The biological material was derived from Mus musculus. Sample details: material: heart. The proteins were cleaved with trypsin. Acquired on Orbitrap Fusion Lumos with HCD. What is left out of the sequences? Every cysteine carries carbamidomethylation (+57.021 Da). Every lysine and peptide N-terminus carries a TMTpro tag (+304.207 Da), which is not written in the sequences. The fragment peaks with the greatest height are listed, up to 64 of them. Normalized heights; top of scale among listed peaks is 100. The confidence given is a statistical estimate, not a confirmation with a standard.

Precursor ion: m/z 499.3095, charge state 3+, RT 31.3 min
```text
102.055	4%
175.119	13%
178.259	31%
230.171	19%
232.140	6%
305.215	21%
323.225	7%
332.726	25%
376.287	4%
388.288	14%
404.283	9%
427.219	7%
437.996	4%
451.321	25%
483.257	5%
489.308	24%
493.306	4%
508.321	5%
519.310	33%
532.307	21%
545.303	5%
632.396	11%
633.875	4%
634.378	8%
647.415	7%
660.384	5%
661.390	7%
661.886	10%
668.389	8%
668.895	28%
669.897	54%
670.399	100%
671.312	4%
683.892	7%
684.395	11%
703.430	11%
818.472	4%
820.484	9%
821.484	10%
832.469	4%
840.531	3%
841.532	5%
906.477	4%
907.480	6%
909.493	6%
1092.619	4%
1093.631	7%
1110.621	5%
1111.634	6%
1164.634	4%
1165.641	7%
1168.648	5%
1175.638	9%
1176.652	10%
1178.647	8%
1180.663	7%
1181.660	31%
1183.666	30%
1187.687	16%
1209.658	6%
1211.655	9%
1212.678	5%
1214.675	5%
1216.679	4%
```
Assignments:
451.321 y1+ +K
332.726 y3++ +GR
489.308 y6++ +IAE
404.283 b1+ +V
519.310 b2+ +D
632.396 b3+ +I
703.430 b4+ +A
832.469 b5+ +E
647.415 y3-NH3+
376.287 a1+
493.306 p-H2O+++
102.055 immonium E
305.215 intact tag
Possible sequences:
#1 VDIAEGRK	99%
PTMs: only the fixed ones; Elemental formula: C53[13C]14H116N14[15N]4O19; Precursor error: +3.4 ppm; Intensity explained: 23%; Bonds covered: 6 of 7; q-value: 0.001; Observed mass: 1494.907 Da